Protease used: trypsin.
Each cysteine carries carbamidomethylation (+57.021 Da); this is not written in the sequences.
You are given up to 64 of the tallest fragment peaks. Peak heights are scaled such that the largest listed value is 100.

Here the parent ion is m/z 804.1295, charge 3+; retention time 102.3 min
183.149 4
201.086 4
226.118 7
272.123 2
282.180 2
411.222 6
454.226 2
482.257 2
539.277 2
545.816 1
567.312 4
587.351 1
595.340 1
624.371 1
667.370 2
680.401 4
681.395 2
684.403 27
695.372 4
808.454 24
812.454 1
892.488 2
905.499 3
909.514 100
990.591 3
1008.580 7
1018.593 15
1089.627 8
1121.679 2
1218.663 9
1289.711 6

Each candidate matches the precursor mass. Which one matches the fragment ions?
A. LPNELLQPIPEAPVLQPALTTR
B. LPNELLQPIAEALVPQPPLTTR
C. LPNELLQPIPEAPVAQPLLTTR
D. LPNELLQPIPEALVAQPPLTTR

LPNELLQPIAEALVPQPPLTTR, labeled B.

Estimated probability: 99%
Annotated peaks: 183.149: a2 | 201.086: internal-AE | 226.118: internal-QP | 272.123: internal-AEA | 282.180: internal-PIA | 411.222: internal-PIAE | 454.226: b4 | 482.257: internal-PIAEA | 567.312: b5 | 587.351: y5 | 595.340: internal-PIAEAL | 667.370: y6-NH3 | 680.401: b6 | 684.403: y6 | 695.372: internal-PNELLQ | 808.454: b7 | 812.454: y7 | 892.488: y8-NH3 | 905.499: b8 | 909.514: y8 | 990.591: a9 | 1008.580: y9 | 1018.593: b9 | 1089.627: b10 | 1121.679: y10 | 1218.663: b11 | 1289.711: b12